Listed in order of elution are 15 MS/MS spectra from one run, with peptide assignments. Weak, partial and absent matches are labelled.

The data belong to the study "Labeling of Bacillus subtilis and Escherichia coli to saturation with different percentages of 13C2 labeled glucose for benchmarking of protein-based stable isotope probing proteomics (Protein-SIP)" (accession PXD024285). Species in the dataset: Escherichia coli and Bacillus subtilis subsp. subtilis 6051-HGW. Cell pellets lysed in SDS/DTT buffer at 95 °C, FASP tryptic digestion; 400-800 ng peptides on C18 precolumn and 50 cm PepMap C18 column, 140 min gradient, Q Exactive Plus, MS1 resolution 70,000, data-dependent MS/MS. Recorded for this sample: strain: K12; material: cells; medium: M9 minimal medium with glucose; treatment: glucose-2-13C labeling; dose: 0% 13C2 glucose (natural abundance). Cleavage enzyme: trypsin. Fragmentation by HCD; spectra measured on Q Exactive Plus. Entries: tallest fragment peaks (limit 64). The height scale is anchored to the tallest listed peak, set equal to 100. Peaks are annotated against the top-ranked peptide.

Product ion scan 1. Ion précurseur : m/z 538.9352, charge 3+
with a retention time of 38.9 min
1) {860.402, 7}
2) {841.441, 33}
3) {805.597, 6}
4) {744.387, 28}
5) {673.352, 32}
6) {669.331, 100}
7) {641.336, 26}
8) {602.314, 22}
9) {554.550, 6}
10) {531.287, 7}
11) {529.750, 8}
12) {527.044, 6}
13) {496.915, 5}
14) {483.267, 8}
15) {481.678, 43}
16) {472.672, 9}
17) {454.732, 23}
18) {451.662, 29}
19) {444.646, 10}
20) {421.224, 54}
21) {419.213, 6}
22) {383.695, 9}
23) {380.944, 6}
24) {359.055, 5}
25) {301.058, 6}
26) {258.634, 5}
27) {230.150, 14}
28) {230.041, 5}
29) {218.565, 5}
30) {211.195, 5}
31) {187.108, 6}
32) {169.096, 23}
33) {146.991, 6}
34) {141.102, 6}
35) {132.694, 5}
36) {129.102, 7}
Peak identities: none
Proposed sequence: no confident match

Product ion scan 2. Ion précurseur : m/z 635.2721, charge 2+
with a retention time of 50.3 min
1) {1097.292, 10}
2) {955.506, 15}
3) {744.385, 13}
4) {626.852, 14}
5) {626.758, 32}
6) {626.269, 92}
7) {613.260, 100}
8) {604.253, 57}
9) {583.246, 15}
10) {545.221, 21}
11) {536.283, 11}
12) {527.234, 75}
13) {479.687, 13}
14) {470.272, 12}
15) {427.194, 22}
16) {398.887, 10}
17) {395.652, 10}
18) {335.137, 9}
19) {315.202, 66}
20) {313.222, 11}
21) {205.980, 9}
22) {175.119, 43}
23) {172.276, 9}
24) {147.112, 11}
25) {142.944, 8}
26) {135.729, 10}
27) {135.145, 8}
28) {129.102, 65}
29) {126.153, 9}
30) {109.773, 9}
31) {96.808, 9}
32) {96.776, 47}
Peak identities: none
Proposed sequence: unassigned

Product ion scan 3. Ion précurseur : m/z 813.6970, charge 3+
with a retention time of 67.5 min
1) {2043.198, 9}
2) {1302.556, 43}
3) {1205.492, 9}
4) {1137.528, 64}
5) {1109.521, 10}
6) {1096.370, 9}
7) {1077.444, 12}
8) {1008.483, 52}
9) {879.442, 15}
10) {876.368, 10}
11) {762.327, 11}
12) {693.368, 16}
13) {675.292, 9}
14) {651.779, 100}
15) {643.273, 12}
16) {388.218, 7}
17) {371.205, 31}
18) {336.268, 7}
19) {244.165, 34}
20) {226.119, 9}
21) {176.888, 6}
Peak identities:
  226.12 b4-NH3++
  244.17 y2
  371.21 b3
  388.22 y4
  693.37 b7
  879.44 b8
  1008.48 b9
  1137.53 b10
Proposed sequence: DVRPPAGWEEPGASNNSGDNGSPK as its M+1 isotope (fairly confident, 90%)
Mods: none | Cleavages seen: 7 of 23 | Residues the ladder does not order: D1-R3, P4-G7, P11-N20, G21-S22, P23-K24

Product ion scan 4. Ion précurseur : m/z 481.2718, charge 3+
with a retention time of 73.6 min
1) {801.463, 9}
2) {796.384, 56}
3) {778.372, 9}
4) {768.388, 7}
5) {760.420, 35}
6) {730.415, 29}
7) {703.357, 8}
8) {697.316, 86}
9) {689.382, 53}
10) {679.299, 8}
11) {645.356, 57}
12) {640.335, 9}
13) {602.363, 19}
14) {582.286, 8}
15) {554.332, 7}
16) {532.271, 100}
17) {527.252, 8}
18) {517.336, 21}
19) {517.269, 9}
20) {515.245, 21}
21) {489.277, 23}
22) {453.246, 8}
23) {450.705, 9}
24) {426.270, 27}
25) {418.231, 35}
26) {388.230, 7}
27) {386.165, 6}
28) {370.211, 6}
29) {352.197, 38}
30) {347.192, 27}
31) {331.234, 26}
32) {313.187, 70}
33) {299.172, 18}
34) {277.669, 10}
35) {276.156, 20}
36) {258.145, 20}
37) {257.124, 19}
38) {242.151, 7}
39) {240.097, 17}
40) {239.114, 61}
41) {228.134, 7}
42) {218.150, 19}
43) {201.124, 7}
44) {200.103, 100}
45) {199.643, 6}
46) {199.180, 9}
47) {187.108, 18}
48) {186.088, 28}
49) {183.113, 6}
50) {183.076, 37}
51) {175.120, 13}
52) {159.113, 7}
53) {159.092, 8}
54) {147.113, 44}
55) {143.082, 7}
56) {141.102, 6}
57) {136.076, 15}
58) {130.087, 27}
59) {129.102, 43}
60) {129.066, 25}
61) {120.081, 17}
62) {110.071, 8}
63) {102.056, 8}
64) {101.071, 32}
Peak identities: none
Proposed sequence: none found
Several fragments fit a peptide of similar m/z: THLTEDVINAAEK (3+), giving y1 147.11, b2 239.11, y2 276.16, y3 347.19, b3 352.20, y4 418.23, b4 453.25, y5 532.27, b5 582.29, y6 645.36, b6 697.32, b7 796.38

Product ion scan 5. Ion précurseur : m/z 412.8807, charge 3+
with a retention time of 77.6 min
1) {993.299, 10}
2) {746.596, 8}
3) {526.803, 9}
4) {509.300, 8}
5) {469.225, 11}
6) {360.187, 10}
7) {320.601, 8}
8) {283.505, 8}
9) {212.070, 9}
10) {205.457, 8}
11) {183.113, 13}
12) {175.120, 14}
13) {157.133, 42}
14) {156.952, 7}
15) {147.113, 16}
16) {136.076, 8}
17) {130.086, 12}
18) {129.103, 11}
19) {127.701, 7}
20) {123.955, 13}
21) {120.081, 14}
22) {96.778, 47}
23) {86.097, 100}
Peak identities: none
Proposed sequence: no peptide assigned

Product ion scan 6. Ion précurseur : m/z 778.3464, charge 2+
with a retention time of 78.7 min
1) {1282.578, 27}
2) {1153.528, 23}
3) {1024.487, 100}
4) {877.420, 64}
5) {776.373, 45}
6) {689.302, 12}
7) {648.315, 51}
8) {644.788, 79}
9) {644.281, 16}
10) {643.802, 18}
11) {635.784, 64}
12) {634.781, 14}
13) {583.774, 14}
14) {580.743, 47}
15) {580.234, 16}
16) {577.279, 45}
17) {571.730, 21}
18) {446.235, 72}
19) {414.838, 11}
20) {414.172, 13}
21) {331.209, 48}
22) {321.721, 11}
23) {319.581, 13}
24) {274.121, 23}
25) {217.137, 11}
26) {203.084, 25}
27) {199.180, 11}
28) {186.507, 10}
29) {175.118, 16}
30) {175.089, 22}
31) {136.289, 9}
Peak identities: none
Proposed sequence: not identified

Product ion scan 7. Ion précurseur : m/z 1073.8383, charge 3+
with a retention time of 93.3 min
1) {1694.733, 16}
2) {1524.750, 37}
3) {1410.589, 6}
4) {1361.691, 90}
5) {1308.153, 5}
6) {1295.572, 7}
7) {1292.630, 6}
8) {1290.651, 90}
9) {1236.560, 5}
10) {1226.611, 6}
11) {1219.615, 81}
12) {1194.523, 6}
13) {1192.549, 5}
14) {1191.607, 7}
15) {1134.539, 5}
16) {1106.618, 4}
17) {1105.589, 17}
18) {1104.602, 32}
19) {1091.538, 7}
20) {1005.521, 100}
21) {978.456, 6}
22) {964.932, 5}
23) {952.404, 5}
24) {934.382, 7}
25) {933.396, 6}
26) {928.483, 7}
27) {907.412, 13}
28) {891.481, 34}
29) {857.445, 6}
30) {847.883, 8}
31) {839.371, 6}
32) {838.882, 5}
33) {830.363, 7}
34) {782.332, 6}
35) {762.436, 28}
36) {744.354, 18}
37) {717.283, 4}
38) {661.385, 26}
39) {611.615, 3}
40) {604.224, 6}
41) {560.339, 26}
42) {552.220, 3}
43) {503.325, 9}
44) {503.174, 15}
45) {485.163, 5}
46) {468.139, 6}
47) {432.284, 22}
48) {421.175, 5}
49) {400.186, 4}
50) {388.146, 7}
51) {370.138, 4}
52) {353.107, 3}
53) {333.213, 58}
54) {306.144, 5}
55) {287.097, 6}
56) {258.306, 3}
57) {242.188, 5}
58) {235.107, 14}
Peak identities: none
Proposed sequence: no peptide assigned

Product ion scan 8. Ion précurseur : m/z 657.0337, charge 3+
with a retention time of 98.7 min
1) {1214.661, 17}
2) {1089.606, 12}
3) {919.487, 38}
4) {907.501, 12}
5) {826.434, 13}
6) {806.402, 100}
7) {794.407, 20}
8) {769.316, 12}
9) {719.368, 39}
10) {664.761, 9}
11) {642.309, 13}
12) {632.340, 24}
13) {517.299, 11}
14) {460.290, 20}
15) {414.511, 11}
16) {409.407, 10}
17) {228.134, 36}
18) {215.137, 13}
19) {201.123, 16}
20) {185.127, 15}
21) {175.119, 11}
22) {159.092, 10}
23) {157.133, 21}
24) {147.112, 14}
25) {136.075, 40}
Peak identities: none
Proposed sequence: no confident match

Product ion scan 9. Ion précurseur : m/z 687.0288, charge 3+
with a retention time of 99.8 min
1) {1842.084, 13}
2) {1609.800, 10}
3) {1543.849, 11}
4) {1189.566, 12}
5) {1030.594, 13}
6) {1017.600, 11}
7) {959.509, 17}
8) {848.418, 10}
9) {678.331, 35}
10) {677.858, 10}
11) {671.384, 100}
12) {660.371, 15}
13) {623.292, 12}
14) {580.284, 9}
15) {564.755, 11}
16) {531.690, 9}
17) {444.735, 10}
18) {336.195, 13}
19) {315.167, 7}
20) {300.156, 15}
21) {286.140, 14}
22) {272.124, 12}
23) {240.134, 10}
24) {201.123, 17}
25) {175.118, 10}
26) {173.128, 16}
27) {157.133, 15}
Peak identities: none
Proposed sequence: unassigned

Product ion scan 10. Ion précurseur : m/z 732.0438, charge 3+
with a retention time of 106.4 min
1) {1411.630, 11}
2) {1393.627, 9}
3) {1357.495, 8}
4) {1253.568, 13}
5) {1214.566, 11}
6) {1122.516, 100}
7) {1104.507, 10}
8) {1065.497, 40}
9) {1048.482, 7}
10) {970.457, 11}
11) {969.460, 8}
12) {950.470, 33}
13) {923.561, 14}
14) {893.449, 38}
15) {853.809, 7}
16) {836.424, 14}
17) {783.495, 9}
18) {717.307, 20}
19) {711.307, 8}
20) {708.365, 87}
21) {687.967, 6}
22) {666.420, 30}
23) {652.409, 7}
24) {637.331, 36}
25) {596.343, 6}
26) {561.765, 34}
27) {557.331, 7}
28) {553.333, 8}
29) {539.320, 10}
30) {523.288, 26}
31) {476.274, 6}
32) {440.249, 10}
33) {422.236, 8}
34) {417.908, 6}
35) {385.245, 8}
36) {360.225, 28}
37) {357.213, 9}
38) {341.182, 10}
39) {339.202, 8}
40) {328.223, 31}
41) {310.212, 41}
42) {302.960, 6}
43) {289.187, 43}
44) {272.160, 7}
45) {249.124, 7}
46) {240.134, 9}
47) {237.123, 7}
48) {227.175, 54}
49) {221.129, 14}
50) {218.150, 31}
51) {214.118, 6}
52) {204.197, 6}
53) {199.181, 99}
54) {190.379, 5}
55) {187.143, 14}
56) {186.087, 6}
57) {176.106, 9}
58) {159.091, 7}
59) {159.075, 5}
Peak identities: none
Proposed sequence: no reliable match

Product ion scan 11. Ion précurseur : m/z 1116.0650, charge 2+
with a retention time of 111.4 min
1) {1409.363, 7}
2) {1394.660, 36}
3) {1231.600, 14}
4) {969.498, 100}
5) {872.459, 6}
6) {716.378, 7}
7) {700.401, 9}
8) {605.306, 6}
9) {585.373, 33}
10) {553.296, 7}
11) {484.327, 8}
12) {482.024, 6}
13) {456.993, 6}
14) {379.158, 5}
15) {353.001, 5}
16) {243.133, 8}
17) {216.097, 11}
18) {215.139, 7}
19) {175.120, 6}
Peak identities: none
Proposed sequence: no confident match

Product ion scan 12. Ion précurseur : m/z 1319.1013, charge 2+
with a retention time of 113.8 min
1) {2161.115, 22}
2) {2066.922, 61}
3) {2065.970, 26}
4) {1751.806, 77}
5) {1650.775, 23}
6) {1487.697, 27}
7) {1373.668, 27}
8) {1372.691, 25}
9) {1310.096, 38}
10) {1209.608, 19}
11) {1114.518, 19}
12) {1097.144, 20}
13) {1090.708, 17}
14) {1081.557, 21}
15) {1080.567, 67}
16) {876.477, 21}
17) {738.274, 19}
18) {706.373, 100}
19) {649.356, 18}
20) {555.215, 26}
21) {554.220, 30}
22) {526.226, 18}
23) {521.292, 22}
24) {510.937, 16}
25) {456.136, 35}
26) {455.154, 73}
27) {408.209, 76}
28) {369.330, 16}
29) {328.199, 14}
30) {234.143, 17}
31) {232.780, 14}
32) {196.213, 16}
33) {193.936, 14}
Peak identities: none
Proposed sequence: no peptide assigned

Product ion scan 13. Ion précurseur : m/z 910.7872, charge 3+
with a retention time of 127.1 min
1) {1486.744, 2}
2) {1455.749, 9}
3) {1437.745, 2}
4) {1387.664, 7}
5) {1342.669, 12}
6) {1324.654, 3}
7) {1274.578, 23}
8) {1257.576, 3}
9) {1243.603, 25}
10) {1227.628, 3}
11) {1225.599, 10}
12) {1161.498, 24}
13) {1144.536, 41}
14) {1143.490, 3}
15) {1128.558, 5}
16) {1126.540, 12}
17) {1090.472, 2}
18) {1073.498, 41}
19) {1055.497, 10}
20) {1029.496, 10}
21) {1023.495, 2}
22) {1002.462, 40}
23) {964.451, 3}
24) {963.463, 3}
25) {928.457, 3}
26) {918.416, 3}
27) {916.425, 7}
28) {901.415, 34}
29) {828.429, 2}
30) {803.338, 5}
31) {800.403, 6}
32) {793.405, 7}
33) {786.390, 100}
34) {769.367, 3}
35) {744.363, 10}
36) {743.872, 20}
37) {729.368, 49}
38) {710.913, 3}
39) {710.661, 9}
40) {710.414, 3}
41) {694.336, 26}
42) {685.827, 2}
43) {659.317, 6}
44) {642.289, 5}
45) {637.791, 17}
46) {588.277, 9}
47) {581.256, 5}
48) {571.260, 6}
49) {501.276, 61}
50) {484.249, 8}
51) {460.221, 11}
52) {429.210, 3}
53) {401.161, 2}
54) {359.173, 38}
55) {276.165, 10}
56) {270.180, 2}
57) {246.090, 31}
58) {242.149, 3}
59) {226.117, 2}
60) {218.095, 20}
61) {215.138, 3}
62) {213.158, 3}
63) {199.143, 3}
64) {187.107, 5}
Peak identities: none
Proposed sequence: unassigned

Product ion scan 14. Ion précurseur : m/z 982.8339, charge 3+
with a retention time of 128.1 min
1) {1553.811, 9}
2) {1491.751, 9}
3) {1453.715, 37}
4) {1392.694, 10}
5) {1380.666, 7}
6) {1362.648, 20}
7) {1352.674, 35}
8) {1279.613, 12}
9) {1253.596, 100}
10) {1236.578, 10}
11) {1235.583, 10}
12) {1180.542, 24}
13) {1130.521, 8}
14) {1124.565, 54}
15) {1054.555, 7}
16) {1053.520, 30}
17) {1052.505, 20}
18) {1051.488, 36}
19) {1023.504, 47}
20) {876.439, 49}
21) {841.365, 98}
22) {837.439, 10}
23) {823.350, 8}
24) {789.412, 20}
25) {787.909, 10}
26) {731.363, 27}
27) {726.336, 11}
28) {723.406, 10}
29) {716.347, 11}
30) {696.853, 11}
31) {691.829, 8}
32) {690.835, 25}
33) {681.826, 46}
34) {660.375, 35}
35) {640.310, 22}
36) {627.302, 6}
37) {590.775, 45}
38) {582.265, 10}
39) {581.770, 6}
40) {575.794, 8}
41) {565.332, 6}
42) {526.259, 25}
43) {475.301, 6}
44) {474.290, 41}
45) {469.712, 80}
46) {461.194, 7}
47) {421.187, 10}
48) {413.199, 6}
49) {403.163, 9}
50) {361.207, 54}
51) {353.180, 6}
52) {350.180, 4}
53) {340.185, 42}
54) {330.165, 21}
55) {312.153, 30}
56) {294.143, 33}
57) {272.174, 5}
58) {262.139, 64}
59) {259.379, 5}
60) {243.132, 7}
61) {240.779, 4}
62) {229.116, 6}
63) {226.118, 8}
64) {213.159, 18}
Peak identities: none
Proposed sequence: none found

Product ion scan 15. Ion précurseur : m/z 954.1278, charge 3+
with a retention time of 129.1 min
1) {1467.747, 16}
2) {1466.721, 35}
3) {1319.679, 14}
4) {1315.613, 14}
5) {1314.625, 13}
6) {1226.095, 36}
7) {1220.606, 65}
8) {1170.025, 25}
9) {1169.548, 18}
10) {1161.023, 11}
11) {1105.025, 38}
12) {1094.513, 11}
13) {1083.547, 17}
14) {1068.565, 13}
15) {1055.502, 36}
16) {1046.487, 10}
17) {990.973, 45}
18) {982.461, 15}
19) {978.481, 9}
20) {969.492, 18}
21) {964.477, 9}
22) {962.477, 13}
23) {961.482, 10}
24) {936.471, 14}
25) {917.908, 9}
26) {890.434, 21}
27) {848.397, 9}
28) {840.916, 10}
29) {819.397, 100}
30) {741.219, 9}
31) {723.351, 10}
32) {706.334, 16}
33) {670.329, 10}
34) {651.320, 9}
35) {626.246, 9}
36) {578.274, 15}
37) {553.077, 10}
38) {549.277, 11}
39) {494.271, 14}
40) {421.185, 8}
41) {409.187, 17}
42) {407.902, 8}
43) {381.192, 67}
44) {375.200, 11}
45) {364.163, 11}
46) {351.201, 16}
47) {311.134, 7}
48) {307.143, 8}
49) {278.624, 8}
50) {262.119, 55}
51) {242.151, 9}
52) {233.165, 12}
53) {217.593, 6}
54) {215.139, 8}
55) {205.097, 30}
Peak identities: none
Proposed sequence: unknown